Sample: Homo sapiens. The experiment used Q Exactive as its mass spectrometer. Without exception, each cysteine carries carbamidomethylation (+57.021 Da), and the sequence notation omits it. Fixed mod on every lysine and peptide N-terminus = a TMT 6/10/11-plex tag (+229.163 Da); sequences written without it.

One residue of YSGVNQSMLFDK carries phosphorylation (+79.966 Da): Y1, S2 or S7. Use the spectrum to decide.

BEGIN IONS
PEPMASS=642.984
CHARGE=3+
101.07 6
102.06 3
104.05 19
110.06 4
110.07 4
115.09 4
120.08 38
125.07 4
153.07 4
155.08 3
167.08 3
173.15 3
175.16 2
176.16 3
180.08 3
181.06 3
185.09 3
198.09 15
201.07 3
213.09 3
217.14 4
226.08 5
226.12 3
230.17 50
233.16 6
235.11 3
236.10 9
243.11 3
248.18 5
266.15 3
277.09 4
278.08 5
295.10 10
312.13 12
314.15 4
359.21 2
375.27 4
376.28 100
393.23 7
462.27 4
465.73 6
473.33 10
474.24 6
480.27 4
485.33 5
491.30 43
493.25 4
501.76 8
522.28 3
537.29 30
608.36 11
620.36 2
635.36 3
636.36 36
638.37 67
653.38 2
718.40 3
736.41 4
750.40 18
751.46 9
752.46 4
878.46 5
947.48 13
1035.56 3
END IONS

Looking at b3 at 537.29, b4 at 636.36 and b5 at 750.40, the match is with S7, not with S2. The signal assigned to b3 at 537.29, b4 at 636.36 and b5 at 750.40 is compatible with S7 and not with Y1. With the modification at S7, the peptide reads YSGVNQS[+79.9663]MLFDK.

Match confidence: 0.99
Fragment matches:
  376.28 y1
  638.37 y3
  230.17 cleaved tag
  491.30 y2
  120.08 imm. F
  636.36 b4
  537.29 b3
  104.05 imm. M
  750.40 b5
  947.48 b7-H3PO4
  608.36 a4
  393.23 b1
  101.07 imm. Q
  878.46 b6
  480.27 b2
  243.11 internal-NQ
  620.36 y3-H2O